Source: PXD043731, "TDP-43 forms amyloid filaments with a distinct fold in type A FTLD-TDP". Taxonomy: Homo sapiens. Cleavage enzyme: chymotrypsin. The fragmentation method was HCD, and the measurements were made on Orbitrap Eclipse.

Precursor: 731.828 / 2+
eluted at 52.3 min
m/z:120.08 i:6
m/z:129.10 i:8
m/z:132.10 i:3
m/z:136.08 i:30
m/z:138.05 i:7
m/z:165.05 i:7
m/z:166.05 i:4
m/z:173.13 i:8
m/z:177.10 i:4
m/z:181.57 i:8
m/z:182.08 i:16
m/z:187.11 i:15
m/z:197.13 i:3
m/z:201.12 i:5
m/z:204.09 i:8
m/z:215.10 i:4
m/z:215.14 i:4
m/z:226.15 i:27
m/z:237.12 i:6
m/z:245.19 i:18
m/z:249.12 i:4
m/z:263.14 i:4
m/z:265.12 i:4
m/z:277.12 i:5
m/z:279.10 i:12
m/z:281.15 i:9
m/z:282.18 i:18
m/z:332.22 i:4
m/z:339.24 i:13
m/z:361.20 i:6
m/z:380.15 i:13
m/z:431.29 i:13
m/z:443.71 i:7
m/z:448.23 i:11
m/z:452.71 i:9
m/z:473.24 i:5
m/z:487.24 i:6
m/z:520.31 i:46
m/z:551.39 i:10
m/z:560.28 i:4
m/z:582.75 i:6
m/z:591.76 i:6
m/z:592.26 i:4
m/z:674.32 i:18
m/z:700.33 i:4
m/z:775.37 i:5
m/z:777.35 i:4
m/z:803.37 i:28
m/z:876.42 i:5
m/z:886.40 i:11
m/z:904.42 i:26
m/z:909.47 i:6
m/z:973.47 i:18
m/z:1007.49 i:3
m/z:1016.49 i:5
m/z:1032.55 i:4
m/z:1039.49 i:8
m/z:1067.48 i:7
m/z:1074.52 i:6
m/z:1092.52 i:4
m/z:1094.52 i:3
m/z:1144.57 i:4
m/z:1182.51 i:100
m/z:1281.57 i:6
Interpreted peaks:
182.08 y1 +Y
281.15 y2 +V
361.20 b3 +GFR
448.23 b4 +S
674.32 b6 +PQ[+0.9840]
803.37 b7 +E
904.42 b8 +T
452.71 b8(2+)
1067.48 b9 +Y
1182.51 b10 +D
591.76 b10(2+)
1281.57 b11 +V
263.14 y2-H2O
886.40 b8-H2O
443.71 b8-H2O(2+)
582.75 b10-H2O(2+)
177.10 a2
775.37 a7
876.42 a8
1039.49 a9
187.11 internal DV-CO
215.10 internal DV
237.12 internal TY-CO
265.12 internal TY
279.10 internal YD
380.15 internal TYD
120.08 Imm-F
136.08 Imm-Y
Matches:
1. GFRSPQ[+0.9840]ETYDVY [0.98]
Modified residues: deamidation on Q6 | Explained intensity: 56% | Bond coverage: 8 of 11 | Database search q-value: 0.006 | Species: Homo sapiens | Order not fixed by the main ion series: G1-R3, P5-Q6